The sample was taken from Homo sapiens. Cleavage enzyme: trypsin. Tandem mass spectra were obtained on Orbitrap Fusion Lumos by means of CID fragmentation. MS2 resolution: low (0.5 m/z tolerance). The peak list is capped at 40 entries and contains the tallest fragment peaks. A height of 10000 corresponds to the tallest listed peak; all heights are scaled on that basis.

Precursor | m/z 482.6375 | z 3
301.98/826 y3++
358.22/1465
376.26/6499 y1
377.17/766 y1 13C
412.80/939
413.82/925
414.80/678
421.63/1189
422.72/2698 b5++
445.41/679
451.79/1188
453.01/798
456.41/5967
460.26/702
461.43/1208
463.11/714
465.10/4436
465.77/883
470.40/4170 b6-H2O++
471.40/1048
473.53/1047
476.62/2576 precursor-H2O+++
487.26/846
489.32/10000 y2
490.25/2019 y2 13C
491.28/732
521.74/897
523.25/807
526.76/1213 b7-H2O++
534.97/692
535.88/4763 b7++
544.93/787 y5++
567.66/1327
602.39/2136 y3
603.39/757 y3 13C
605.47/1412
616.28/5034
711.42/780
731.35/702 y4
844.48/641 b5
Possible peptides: {"LDEK(tmt)ELLK(tmt)": 0.98}
Mods: a TMT 6/10/11-plex tag on K4 and a TMT 6/10/11-plex tag on K8; Molecular formula: C60[13C]8H118N12[15N]2O19; Calculated monoisotopic mass: 1444.8907 Da; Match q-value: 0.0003; From protein: Rab3 GTPase-activating protein non-catalytic subunit (RAB3GAP2, Q9H2M9); Observed mass: 1444.891 Da